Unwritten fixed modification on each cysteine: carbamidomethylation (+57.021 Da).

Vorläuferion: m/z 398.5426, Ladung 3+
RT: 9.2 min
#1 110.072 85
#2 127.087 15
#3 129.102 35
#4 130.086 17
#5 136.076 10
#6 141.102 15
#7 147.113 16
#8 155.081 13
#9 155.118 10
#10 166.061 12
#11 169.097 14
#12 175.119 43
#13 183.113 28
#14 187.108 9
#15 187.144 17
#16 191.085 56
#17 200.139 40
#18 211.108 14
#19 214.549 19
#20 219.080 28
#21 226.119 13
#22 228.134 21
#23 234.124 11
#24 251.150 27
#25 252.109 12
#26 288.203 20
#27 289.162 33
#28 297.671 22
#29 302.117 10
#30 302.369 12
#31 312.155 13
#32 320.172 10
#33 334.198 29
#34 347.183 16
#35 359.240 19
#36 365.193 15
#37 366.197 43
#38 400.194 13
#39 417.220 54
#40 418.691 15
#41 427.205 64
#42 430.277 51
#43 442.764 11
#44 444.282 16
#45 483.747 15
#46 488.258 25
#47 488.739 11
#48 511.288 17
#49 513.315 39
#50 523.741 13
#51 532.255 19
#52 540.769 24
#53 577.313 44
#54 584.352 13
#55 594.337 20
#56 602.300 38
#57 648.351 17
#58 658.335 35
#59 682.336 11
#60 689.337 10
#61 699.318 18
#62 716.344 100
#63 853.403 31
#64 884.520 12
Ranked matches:
1. LNLHNNAQNR, probability 0.99
Precursor error: -0.1 ppm; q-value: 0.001; Precursor neutral mass: 1192.606 Da; Residues whose order the peaks leave open: none
Marked peaks:
| m/z | ion |
|---|---|
| 110.072 | immonium H |
| 175.119 | y1 |
| 200.139 | a2 |
| 211.108 | b2-NH3 |
| 228.134 | b2 |
| 251.150 | LH internal |
| 252.109 | HN internal |
| 289.162 | y2 |
| 365.193 | NLH internal |
| 400.194 | y3-NH3 |
| 417.220 | y3 |
| 418.691 | y7-NH3^2 |
| 427.205 | y7^2 |
| 483.747 | y8^2 |
| 488.258 | y4 |
| 532.255 | y9-NH3^2 |
| 540.769 | y9^2 |
| 602.300 | y5 |
| 689.337 | b6-NH3 |
| 699.318 | y6-NH3 |
| 716.344 | y6 |
| 853.403 | y7 |

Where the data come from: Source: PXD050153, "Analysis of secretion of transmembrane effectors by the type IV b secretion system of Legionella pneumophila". The sample was sourced from Legionella pneumophila. Digest: trypsin. Mass spectrometer Q Exactive, fragmentation HCD.